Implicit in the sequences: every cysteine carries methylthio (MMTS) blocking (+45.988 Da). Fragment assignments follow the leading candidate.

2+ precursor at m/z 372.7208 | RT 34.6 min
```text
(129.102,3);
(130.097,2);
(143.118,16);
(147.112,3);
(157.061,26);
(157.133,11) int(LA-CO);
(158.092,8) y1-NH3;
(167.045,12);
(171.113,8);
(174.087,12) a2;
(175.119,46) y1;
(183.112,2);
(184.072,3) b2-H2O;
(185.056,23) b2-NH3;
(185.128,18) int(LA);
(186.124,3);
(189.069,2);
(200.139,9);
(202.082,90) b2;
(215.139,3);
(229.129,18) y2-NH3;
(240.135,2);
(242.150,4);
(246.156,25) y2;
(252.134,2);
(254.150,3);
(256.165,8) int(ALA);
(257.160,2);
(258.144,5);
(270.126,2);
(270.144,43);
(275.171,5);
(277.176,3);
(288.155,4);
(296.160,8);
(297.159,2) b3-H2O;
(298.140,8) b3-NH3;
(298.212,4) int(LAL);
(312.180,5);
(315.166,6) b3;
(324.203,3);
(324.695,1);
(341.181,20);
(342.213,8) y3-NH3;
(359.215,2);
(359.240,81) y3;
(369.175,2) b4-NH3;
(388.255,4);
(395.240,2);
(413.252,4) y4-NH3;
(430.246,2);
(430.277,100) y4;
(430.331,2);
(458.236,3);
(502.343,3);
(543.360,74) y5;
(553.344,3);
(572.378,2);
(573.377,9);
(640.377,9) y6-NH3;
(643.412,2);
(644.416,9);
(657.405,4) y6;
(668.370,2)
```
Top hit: SNLALAR [very strong, 99%]
Molecular formula: C31H57N11O10
Calculated monoisotopic mass: 743.4290 Da
Mass error: -2.6 ppm
Explained intensity: 70%
Bond coverage: 6 of 6

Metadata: Material from Marchantia polymorpha was analysed. The protein sample was treated with trypsin for digestion. The instrument in this experiment was Orbitrap Exploris 480; ions were fragmented by HCD.